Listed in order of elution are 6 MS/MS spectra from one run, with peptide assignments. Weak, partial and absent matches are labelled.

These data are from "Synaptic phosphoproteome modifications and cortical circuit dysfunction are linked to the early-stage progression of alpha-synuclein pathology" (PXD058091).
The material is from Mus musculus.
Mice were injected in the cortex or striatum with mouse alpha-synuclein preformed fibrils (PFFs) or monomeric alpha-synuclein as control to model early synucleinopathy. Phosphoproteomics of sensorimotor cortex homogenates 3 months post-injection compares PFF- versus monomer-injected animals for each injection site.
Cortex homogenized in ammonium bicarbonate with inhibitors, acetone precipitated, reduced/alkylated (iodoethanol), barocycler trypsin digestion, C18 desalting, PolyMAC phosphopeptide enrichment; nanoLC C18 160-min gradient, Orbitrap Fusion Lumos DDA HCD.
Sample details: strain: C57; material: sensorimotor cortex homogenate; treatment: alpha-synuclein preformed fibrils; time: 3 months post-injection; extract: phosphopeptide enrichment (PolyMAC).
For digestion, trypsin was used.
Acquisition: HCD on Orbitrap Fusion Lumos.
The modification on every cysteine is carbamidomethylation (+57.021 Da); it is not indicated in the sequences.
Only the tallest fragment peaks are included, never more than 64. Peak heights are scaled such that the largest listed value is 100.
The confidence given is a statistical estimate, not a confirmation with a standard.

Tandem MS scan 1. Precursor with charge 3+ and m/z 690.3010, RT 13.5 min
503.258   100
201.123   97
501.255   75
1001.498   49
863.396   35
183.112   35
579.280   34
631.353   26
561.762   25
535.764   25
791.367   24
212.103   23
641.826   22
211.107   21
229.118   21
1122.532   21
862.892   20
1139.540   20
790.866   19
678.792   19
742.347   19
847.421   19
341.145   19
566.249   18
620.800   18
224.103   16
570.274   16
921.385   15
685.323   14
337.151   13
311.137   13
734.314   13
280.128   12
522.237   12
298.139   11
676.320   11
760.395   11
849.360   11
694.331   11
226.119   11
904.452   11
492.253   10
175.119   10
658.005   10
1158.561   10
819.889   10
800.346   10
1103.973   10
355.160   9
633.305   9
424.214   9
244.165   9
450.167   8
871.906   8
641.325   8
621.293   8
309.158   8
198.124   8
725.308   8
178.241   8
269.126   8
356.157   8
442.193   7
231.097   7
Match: EVSGPNETSS(+79.97)PGSEKPSGSR (high)
Identified fragments: 175.12 y_1, 201.12 a_2, 211.11 b_2-H2O, 212.10 internal PN, 229.12 b_2, 231.10 internal ET, 269.13 internal GPN, 298.14 b_3-H2O, 341.15 internal PNE, 355.16 b_4-H2O, 356.16 internal SGPN, 424.21 y_8^2, 442.19 internal PNET, 492.25 y_10-H2O^2, 501.26 y_10^2, 503.26 y_5, 535.76 y_11-H3PO4^2, 566.25 b_6-H2O, 579.28 y_12-H3PO4^2, 631.35 y_6, 678.79 y_13^2, 694.33 y_14-H3PO4^2, 734.31 y_14-H2O^2, 760.40 y_7, 800.35 y_15^2, 847.42 y_8, 871.91 y_18-H3PO4^2, 904.45 y_9, 1001.50 y_10

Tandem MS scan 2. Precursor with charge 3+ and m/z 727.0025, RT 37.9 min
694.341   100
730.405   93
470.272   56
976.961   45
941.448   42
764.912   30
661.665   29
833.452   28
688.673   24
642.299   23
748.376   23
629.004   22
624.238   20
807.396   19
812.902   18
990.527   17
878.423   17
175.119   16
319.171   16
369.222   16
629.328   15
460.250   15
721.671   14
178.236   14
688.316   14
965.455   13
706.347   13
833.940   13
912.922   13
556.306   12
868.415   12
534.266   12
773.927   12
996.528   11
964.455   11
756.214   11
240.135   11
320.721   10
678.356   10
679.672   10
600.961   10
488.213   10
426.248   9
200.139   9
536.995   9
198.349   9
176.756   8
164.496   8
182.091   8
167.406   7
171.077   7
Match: KAGS(+79.97)MEVLSETSSSRPGGYR (high)
Identified fragments: 175.12 y_1, 200.14 b_2, 240.14 b_3-NH3, 534.27 y_10^2, 642.30 y_12^2, 694.34 parent-H3PO4^3, 748.38 y_14^2, 812.90 y_15^2, 878.42 y_16^2, 941.45 y_18-H3PO4^2, 976.96 y_19-H3PO4^2

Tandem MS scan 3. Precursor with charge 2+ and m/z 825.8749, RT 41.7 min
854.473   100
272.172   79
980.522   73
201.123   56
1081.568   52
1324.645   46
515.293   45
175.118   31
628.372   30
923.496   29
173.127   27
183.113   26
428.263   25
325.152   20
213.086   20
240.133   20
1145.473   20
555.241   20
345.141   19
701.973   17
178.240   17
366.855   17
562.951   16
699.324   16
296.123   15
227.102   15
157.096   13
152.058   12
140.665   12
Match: EVGGETGS(+79.97)PELSGVPR (very high)
Identified fragments: 157.10 internal VG, 175.12 y_1, 201.12 a_2, 227.10 internal PE, 272.17 y_2, 325.15 b_4-H2O, 345.14 internal GGET, 428.26 y_4, 515.29 y_5, 555.24 b_6-H2O, 628.37 y_6, 854.47 y_8, 923.50 y_9-H3PO4, 980.52 y_10-H3PO4, 1081.57 y_11-H3PO4, 1324.65 y_14-H3PO4

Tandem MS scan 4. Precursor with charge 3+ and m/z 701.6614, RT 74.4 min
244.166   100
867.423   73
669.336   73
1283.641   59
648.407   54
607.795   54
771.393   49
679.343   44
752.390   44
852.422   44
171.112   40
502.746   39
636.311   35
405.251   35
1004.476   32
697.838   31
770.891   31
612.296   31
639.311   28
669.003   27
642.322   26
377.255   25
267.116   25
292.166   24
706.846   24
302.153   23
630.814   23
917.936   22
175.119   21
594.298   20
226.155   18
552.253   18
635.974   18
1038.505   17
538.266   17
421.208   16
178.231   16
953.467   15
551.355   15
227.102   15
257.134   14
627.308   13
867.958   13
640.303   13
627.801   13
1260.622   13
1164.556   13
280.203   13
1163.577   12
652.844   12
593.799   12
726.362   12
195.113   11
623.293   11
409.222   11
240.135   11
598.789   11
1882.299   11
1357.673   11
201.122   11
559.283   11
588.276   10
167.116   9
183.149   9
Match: VAMYKEPS(+79.97)LHDLTEFSR (very high)
Identified fragments: 171.11 b_2, 175.12 y_1, 302.15 b_3, 409.22 y_3, 421.21 internal YKE, 502.75 y_8^2, 538.27 y_4, 559.28 y_9^2, 593.80 y_10-H3PO4^2, 627.31 b_11-H3PO4^2, 639.31 y_5, 642.32 y_11-H3PO4^2, 669.00 parent-H3PO4^3, 706.85 y_12-H3PO4^2, 752.39 y_6, 770.89 y_13-H3PO4^2, 771.39 y_13-H3PO4^2 13C, 852.42 y_14-H3PO4^2, 867.42 y_7, 917.94 y_15-H3PO4^2, 953.47 y_16-H3PO4^2, 1004.48 y_8, 1283.64 y_11-H3PO4

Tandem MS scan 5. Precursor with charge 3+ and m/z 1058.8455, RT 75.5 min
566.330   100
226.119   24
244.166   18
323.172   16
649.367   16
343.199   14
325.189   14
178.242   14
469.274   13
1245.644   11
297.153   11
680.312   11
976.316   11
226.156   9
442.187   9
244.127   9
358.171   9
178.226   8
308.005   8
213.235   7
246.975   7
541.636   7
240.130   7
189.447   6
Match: DKVATLAEGKEWSLESSPAQNWT(+79.97)PPQPK (low); DKVATLAEGKEWSLESS(+79.97)PAQNWTPPQPK (very low); DKVATLAEGKEWSLES(+79.97)SPAQNWTPPQPK (very low)
Identified fragments for the first candidate: 226.12 b_2-H2O, 226.16 y_2-H2O, 244.13 b_2, 244.17 y_2, 323.17 internal PPQ, 325.19 b_3-H2O, 343.20 b_3, 469.27 y_4, 566.33 y_5, 649.37 y_6-H3PO4, 1245.64 y_11-H3PO4

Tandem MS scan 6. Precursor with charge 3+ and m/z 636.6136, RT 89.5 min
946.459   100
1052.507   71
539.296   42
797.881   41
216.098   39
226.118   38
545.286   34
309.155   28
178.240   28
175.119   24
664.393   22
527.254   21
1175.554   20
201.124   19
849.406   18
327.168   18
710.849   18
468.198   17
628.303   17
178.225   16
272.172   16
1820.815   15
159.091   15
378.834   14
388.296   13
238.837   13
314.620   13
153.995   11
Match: SQSSWS(+79.97)LPSHWSPWR (moderate); SQSS(+79.97)WSLPSHWSPWR (very low)
Identified fragments for the first candidate: 159.09 imm W, 175.12 y_1, 216.10 b_2, 545.29 y_4, 710.85 y_11-H3PO4^2, 797.88 y_13-H3PO4^2, 1052.51 y_8